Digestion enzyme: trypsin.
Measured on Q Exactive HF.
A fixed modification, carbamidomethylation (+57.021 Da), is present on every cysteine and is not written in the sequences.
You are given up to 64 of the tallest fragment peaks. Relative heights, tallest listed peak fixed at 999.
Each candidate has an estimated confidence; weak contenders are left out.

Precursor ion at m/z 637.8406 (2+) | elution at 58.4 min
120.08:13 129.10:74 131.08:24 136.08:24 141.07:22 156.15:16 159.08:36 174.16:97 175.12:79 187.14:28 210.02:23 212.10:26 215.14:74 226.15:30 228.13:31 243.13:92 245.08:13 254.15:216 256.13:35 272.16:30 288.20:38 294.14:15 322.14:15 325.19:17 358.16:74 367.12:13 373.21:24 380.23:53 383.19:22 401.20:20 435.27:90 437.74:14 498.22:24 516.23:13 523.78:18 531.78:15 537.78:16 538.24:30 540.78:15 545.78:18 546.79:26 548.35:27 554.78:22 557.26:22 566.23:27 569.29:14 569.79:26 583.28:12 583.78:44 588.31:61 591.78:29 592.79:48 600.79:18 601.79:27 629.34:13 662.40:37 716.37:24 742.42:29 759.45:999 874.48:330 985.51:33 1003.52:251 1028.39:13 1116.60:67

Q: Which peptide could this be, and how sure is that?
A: GTLEDPNLFIR
How sure: 99%
Alternatives: none

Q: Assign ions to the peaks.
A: 120.08 (immonium F) | 131.08 (a2) | 141.07 (b2-H2O) | 159.08 (b2) | 175.12 (y1) | 187.14 (internal TL-CO) | 212.10 (internal PN) | 215.14 (internal TL) | 228.13 (internal NL) | 243.13 (internal LE) | 245.08 (internal ED) | 254.15 (b3-H2O) | 272.16 (b3) | 288.20 (y2) | 325.19 (internal PNL) | 358.16 (internal LED) | 373.21 (a4) | 380.23 (y6^2) | 383.19 (b4-H2O) | 401.20 (b4) | 435.27 (y3) | 437.74 (y7^2) | 498.22 (b5-H2O) | 516.23 (b5) | 548.35 (y4) | 662.40 (y5) | 742.42 (y6-NH3) | 759.45 (y6) | 874.48 (y7) | 985.51 (y8-H2O) | 1003.52 (y8) | 1116.60 (y9)

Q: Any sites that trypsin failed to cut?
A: Missed cleavages: none.

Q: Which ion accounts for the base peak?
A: Peak m/z 759.45 -> y6: the last 6 residues (PNLFIR), charge 1+.

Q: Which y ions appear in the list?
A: y1, y2, y3, y4, y5, y6, y7, y8 and y9.